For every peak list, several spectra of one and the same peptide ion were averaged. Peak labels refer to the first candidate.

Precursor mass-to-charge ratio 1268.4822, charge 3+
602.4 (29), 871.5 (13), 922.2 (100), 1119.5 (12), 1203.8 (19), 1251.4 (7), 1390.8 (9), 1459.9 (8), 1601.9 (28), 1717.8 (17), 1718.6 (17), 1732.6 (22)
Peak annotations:
- 602.4: y5
- 1601.9: b26++
- 871.5: y8-H2O
- 1203.8: y21-H3PO4++
- 1390.8: y24-H3PO4++
- 922.2: b15-H3PO4++
- 1717.8: b29-H3PO4++
Call: (me2)-RREEVVEEDEDS(ph)EDDDQEDEENDGDDESNPK(me2) (35%) or (me2)-RREEVVEEDEDSEDDDQEDEENDGDDES(ph)NPK(me2) (25%)
Localization is not certain.

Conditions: Origin (species): Arabidopsis thaliana. Fragmentation used: CID. Expect fragment mass errors of up to 0.5 m/z.